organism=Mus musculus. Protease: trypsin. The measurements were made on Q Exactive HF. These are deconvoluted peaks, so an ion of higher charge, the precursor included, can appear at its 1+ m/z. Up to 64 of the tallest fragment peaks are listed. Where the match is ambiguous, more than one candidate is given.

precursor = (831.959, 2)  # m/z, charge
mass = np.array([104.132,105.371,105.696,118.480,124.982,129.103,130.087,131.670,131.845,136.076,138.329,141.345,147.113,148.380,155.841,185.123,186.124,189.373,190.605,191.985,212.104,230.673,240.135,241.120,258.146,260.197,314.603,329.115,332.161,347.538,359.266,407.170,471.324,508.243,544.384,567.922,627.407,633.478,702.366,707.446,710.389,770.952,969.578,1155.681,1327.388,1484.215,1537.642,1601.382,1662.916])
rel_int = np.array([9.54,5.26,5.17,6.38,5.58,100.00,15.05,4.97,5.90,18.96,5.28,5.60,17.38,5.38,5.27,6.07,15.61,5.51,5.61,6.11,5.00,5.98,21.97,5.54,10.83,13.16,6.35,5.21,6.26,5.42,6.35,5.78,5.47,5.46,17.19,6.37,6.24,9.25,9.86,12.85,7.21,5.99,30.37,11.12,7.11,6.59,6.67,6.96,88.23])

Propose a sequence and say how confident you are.
KESYSVYVYK(+57.02)VLK
Reliability: fairly high, 90%
Other possibilities: none in contention

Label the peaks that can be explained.
147.113 -> y1 +K | 260.197 -> y2 +L | 359.266 -> y3 +V | 544.384 -> y4 +K(+57.02) | 707.446 -> y5 +Y | 969.578 -> y7 +YV | 1155.681 -> y9 +SV | 258.146 -> b2 +KE | 508.243 -> b4 +SY | 702.366 -> b11++ | 129.103 -> y1-H2O | 130.087 -> y1-NH3 | 240.135 -> b2-H2O | 241.120 -> b2-NH3 | 1662.916 -> prec | 136.076 -> immonium Y

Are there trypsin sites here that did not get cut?
1, on the C-terminal side of K1.